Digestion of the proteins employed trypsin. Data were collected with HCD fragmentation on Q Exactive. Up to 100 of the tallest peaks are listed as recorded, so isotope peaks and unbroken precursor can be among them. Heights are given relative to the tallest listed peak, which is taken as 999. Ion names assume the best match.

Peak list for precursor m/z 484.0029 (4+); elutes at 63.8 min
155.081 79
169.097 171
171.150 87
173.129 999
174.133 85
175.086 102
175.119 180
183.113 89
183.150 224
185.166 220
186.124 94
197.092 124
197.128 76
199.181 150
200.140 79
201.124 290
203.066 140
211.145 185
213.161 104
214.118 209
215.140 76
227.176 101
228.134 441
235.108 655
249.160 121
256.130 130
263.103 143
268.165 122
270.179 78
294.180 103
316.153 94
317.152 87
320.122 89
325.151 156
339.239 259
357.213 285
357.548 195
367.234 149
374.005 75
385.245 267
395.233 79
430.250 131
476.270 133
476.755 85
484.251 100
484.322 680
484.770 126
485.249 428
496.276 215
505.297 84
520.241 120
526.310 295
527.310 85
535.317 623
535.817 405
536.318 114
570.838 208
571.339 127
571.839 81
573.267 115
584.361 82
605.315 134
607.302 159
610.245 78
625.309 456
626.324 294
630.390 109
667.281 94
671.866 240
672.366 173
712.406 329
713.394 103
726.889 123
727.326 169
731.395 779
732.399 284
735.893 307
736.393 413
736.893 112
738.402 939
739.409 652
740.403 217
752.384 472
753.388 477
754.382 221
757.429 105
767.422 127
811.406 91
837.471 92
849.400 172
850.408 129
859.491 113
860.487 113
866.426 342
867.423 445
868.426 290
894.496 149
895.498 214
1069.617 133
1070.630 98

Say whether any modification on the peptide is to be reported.
Nope.

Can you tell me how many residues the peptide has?
Length: 18 residues.

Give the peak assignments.
505.297,y4
731.395,y6
859.491,y7
430.250,y7^2+
1069.617,y9
535.317,y9^2+
357.213,y9^3+
570.838,y10^2+
671.866,y12^2+
735.893,y14^2+
201.124,b2
316.153,b3
520.241,b5
526.310,y9-18^2+
726.889,y14-18^2+
183.113,b2-18
573.267,b6-18
173.129,a2
339.239,int. PLK
174.133,a2 isotope
357.548,y9^3+ isotope
535.817,y9^2+ isotope
536.318,y9^2+ 2nd isotope
571.339,y10^2+ isotope
571.839,y10^2+ 2nd isotope
672.366,y12^2+ isotope
732.399,y6 isotope
736.393,y14^2+ isotope
736.893,y14^2+ 2nd isotope
1070.630,y9 isotope

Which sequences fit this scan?
TVDFGASDAPLKPEETKK
Confidence in the match: 0.99
Likely co-fragmented peptide: AGVIETTFK (2+, m/z 483.27): b3 228.134, y2 294.180, y4 496.276, y6 738.402, y7 837.471, y8 894.496